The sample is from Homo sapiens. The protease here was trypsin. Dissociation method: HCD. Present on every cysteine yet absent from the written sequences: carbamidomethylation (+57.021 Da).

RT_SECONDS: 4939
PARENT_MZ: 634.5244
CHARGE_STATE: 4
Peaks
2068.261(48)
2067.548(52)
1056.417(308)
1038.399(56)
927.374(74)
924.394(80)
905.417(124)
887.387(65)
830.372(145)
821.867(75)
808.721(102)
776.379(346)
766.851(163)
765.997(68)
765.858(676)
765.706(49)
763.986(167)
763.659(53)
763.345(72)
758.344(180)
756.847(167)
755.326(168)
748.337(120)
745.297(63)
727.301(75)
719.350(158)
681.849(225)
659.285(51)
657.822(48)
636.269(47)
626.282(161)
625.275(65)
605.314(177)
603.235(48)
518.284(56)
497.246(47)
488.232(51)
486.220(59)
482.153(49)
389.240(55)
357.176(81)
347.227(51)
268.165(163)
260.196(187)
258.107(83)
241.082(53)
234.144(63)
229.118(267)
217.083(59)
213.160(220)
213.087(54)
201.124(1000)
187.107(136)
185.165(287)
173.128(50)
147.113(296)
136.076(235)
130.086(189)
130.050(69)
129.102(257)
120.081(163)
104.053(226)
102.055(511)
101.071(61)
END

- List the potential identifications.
    DIQEDSGMEPRNEEEGNSEEIK	0.99

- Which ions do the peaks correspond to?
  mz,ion
101.071,imm. Q
102.055,imm. E
104.053,imm. M
129.102,y1-H2O
130.086,y1-NH3
147.113,y1
201.124,a2
217.083,internal SE
229.118,b2
258.107,internal QE
260.196,y2
357.176,b3
389.240,y3
486.220,b4
497.246,internal EPRN
518.284,y4
605.314,y5
719.350,y6
727.301,b7-H2O
745.297,b7
755.326,internal PRNEEE
756.847,y13-H2O 2+
765.858,y13 2+
776.379,y7
821.867,y14-NH3 2+
830.372,y14 2+
887.387,y15-NH3 2+
905.417,y8
924.394,y16 2+

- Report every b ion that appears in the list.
  b2, b3, b4 and b7.